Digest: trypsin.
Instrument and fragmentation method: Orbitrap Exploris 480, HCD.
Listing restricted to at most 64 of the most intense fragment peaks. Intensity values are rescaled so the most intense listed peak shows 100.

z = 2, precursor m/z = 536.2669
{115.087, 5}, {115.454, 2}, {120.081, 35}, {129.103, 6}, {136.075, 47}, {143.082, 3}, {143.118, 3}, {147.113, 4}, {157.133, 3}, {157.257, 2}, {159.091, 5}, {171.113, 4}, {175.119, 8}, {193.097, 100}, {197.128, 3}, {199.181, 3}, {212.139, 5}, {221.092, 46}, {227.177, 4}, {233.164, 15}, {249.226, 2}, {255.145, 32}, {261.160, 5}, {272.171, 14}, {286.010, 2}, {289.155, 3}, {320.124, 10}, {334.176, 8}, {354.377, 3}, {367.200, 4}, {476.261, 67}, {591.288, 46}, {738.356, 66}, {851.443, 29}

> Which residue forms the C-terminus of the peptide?
R = arginine.

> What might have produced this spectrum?
GYLFDGFPR
Probability correct: 99%

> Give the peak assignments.
120.081  imm F
136.075  imm Y
175.119  y1
193.097  a2
221.092  b2
233.164  internal-LF-CO
255.145  y2-NH3
261.160  internal-LF
272.171  y2
320.124  internal-FDG
334.176  b3
476.261  y4
591.288  y5
738.356  y6
851.443  y7

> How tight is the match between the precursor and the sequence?
Against the calculated m/z of 536.2665, the error is +0.7 ppm.

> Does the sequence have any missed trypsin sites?
No missed sites.

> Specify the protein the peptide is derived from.
Adenylate kinase (adk, Q1LR08), residues 80 to 88.

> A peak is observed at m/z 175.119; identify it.
m/z 175.119 is assigned as y1, that is, the last residue (R), charge 1+.